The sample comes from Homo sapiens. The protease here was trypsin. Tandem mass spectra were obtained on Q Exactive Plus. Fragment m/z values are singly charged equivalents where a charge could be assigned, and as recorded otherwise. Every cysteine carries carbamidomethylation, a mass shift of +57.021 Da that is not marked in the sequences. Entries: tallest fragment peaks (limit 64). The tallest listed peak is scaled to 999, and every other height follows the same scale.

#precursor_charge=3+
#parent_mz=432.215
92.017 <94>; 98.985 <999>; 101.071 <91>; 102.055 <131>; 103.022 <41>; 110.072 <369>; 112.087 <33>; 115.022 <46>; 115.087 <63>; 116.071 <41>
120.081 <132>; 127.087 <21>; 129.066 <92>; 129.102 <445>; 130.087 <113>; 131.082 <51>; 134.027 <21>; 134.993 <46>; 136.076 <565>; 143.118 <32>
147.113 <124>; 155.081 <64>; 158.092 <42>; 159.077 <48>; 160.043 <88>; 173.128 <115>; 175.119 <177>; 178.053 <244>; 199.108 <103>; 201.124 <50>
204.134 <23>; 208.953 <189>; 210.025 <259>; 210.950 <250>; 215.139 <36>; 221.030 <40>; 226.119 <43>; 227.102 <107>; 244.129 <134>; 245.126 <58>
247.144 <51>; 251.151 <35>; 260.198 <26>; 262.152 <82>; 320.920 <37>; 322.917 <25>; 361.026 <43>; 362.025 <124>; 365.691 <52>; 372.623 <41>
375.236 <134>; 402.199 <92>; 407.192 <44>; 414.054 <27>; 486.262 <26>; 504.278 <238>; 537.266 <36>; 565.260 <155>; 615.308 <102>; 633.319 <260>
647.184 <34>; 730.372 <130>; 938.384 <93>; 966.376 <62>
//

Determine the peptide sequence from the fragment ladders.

In neutral form, the 3+ precursor at m/z 432.215 has a mass of 1293.623 Da.

y fragments, read from the C-terminus, starting with one water and one proton (19.018):
y1 175.119: +156.101 = R
y2 262.152: +87.033 = S
y3 375.236: +113.084 = L/I
y4 504.278: +129.042 = E
y5 633.319: +129.041 = E
y6 730.372: +97.053 = P
Intact peptide (MH+) less the final y ion: 564.26 = a gap, not read here

b ions: N-terminus first, starting mass one proton (1.007):
b2 244.129: +243.122 = maybe D + K, or R + S; order not shown
b4 402.199: +158.070 = maybe A + S, or G + T; order not shown
b5 565.260: +163.061 = Y

That gives [243.122][158.070]YPEELSR; these steps do not settle the rest. Mass does not tell L from I, so L stands for either.

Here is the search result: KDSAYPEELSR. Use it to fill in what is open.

243.122 = KD (calculated 243.122)
158.070 = SA (calculated 158.069)
Calculated mass 1293.620 Da; observed 1293.623 Da.

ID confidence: 99%
Fragment ions:
m/z 102.055: immonium E
m/z 112.087: immonium R-NH3
m/z 136.076: immonium Y
m/z 158.092: y1-NH3
m/z 175.119: y1
m/z 226.119: b2-H2O
m/z 227.102: b2-NH3
m/z 244.129: b2
m/z 245.126: y2-NH3
m/z 262.152: y2
m/z 365.691: y6 2+
m/z 375.236: y3
m/z 402.199: b4
m/z 486.262: y4-H2O
m/z 504.278: y4
m/z 537.266: a5
m/z 565.260: b5
m/z 615.308: y5-H2O
m/z 633.319: y5
m/z 730.372: y6